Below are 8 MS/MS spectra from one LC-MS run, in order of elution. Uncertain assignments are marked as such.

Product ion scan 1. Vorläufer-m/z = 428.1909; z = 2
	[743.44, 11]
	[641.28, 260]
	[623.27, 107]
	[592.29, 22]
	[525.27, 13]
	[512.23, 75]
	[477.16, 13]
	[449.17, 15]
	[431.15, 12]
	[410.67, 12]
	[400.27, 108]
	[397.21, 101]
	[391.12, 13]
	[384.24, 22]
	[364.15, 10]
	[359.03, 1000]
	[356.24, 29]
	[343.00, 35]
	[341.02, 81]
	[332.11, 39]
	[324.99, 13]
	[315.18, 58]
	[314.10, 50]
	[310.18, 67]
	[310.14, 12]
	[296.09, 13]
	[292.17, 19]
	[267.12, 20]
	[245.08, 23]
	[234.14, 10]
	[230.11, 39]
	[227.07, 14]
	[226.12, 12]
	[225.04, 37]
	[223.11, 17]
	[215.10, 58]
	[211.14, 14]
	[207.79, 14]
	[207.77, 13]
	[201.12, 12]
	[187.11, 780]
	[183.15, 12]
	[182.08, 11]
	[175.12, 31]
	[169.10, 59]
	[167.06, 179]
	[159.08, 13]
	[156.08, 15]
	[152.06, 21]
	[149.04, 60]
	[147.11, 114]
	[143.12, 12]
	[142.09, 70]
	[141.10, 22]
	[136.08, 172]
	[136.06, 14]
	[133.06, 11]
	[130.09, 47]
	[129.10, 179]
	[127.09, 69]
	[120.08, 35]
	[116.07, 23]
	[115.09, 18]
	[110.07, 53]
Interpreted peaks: y1 at 147.11, y2 at 310.18, y3 at 397.21, y4 at 512.23, y5 at 641.28, b2 at 215.10, y1-H2O at 129.10, y1-NH3 at 130.09, y2-H2O at 292.17, y5-H2O at 623.27, a2 at 187.11, int. EDS-H2O at 314.10, int. EDS at 332.11, imm. Y at 136.08
Peptide call: DVEDSYK (prob. 0.90)
Calculated mass: 854.3658 Da
Precursor mass error: +1.7 ppm
Order not fixed by the main ion series: D1-V2

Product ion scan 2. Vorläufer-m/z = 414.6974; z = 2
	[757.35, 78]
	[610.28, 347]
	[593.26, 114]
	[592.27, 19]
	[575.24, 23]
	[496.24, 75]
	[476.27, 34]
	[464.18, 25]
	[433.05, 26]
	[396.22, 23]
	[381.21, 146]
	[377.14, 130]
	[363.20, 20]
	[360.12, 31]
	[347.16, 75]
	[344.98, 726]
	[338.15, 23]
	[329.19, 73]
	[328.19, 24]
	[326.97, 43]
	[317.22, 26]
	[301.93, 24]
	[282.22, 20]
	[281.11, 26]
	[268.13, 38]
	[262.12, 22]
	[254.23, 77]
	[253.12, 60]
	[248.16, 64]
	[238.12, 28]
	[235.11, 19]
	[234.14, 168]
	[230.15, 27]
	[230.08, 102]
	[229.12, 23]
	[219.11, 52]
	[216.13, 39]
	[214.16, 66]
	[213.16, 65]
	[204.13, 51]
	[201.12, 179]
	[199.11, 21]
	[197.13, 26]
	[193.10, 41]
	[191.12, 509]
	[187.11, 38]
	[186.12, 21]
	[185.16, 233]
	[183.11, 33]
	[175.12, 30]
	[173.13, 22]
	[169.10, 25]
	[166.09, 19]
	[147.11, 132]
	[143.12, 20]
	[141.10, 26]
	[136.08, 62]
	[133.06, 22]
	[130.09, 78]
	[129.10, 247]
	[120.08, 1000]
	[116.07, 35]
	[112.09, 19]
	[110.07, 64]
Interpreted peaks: y1 at 147.11, y2 at 234.14, y3 at 381.21, y4 at 496.24, y5 at 610.28, y6 at 757.35, b2 at 219.11, y1-H2O at 129.10, y1-NH3 at 130.09, y2-H2O at 216.13, y3-H2O at 363.20, y5-H2O at 592.27, y5-NH3 at 593.26, a2 at 191.12, int. ND at 230.08, int. FS at 235.11, int. FN at 262.12, int. FND at 377.14, int. NDFS at 464.18, imm. F at 120.08
Peptide call: AFNDFSK (prob. 0.99)
Calculated mass: 827.3814 Da
Precursor mass error: -1.4 ppm
Taxon: Verticillium dahliae
Order not fixed by the main ion series: none

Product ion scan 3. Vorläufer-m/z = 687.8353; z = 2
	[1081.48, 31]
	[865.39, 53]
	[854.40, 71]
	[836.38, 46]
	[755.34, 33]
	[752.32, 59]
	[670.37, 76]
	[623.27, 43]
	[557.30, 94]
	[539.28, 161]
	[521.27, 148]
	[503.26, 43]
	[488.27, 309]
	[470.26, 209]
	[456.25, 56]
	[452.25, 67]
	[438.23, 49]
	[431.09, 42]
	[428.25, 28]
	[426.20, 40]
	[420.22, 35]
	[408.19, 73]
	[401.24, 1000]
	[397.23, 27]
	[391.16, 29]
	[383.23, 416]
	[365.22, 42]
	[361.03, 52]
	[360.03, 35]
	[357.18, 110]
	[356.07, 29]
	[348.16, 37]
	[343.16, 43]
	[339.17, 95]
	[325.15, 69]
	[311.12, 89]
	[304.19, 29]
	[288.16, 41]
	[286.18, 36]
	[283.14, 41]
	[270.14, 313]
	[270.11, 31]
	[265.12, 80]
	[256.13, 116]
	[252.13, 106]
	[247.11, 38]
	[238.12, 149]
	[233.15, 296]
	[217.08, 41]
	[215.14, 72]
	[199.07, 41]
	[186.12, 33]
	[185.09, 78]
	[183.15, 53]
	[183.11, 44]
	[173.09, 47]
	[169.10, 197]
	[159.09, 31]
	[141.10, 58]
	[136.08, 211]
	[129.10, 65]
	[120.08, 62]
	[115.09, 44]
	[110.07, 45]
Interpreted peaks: nothing assigned
Peptide call: unknown

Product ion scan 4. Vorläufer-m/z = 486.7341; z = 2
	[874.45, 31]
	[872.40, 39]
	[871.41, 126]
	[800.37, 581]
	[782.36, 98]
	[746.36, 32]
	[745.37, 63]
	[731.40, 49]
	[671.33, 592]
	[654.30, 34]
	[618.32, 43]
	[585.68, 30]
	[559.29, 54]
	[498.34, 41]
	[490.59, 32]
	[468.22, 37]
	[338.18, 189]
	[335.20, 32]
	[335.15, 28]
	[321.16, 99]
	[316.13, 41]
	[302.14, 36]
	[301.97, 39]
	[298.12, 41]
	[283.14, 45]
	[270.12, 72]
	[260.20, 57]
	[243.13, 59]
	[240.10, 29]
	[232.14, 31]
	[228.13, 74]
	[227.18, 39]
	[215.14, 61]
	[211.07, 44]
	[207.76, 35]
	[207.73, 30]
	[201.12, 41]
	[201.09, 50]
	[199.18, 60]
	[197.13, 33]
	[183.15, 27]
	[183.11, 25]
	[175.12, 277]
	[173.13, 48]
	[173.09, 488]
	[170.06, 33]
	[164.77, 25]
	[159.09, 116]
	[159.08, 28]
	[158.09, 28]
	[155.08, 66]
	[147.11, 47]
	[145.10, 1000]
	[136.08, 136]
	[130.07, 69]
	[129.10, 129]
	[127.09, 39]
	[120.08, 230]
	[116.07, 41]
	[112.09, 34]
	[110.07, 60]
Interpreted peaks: y1 at 175.12, y2 at 338.18, y4 at 671.33, y5 at 800.37, y6 at 871.41, b2 at 173.09, b3 at 302.14, y1-NH3 at 158.09, y2-NH3 at 321.16, y3-NH3 at 468.22, y4-NH3 at 654.30, y5-H2O at 782.36, b2-H2O at 155.08, a2 at 145.10, int. AE at 201.09, imm. R-NH3 at 112.09, imm. F at 120.08, imm. Y at 136.08, imm. W at 159.09
Peptide call: TAEWFYR (prob. 0.85)
Calculated mass: 971.4501 Da
Precursor mass error: +3.6 ppm
Order not fixed by the main ion series: W4-F5

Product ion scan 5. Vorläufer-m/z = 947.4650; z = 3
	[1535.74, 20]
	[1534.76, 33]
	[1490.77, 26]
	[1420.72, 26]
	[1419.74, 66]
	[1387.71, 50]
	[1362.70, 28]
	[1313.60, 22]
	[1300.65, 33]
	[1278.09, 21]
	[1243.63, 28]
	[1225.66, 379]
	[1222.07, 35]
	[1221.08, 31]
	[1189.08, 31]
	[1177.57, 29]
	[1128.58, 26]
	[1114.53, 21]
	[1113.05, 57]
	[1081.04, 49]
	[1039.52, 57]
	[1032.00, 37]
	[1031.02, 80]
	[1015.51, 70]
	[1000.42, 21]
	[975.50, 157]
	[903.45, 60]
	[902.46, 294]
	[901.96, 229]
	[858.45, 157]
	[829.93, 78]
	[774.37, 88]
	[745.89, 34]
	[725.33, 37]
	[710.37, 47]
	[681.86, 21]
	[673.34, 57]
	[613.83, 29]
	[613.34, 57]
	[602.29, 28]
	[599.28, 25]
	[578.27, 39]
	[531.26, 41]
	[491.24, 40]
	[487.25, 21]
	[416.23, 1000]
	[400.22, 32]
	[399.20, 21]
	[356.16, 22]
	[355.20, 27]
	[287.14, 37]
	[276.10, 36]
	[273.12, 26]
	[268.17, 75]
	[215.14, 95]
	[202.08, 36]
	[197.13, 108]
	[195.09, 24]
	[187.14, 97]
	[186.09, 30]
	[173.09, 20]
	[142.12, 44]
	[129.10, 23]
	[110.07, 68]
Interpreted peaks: y4 at 416.23, y5 at 531.26, y6 at 602.29, y7 at 673.34, y8 at 774.37, y10 at 1015.51, y11 at 1128.58, y12 at 1225.66, y12^2 at 613.34, y13 at 1362.70, y13^2 at 681.86, y14 at 1419.74, y14^2 at 710.37, y15 at 1490.77, y15^2 at 745.89, y17^2 at 829.93, y18^2 at 858.45, y19^2 at 901.96, y20^2 at 975.50, y21^2 at 1039.52, y22^2 at 1113.05, y23^2 at 1177.57, y24^2 at 1221.08, y25^2 at 1278.09, y26^2 at 1313.60, b2 at 215.14, b4 at 400.22, b5 at 487.25, y4-NH3 at 399.20, y21-NH3^2 at 1031.02, y22-CH4SO^2 at 1081.04, y24-CH4SO^2 at 1189.08, b2-H2O at 197.13, b3-H2O at 268.17, b6-NH3 at 599.28, a2 at 187.14, int. TA at 173.09, int. AN at 186.09, int. GH at 195.09, int. NS at 202.08, int. ANS at 273.12, int. M(+15.99)Q at 276.10, int. TAN at 287.14, imm. H at 110.07, y19^2+i at 902.46
Peptide call: ITANSEM(+15.99)QFSGPAAGHPLLQTAADPSGR (prob. 0.95)
Calculated mass: 2839.3559 Da
Precursor mass error: +6.1 ppm
Order not fixed by the main ion series: I1-T2, P12-A13, L19-Q20, P25-R28

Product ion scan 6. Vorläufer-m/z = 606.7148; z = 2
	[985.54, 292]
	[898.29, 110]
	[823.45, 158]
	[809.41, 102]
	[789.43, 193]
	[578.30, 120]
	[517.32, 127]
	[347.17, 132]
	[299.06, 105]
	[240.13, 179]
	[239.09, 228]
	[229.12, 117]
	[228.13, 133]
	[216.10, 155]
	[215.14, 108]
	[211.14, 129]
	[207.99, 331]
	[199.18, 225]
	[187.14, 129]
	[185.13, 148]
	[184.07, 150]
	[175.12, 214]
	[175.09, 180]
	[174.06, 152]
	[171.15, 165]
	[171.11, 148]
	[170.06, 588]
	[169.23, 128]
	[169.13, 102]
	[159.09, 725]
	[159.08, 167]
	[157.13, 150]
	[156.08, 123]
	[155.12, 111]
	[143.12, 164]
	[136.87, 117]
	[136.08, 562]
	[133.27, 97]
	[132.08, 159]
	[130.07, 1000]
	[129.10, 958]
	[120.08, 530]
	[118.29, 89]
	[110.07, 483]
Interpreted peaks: nothing assigned
Peptide call: unknown

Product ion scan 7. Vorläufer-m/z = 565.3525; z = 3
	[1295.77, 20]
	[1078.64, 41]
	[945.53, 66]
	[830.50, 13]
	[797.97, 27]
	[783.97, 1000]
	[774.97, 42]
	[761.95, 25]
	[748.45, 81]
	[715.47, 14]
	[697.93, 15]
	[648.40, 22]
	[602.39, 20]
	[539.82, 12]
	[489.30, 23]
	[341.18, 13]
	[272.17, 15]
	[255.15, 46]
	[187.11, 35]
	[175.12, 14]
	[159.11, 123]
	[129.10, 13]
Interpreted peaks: nothing assigned
Peptide call: not identified

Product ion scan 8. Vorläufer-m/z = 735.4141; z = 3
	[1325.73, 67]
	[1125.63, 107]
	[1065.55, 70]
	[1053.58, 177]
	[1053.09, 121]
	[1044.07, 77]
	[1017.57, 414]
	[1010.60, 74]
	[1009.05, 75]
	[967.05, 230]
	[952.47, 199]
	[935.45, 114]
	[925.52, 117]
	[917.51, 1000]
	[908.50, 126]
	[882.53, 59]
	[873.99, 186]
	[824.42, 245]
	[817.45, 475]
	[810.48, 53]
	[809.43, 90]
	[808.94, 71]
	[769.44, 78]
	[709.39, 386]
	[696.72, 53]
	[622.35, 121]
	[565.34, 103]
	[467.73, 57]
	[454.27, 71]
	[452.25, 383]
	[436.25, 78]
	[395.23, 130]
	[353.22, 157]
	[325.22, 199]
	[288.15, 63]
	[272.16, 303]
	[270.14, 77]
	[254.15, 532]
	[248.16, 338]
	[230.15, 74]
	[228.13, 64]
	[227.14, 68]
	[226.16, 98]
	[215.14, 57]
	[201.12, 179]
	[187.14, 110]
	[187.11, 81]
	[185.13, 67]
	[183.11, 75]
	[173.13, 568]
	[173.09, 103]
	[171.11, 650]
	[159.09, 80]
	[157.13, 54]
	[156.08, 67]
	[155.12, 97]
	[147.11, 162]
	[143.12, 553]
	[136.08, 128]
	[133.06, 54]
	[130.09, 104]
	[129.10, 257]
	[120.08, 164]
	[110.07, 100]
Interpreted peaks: nothing assigned
Peptide call: unassigned

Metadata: The protein sample was treated with trypsin for digestion. Mass spectrometer: Q Exactive. Fragmentation method: HCD.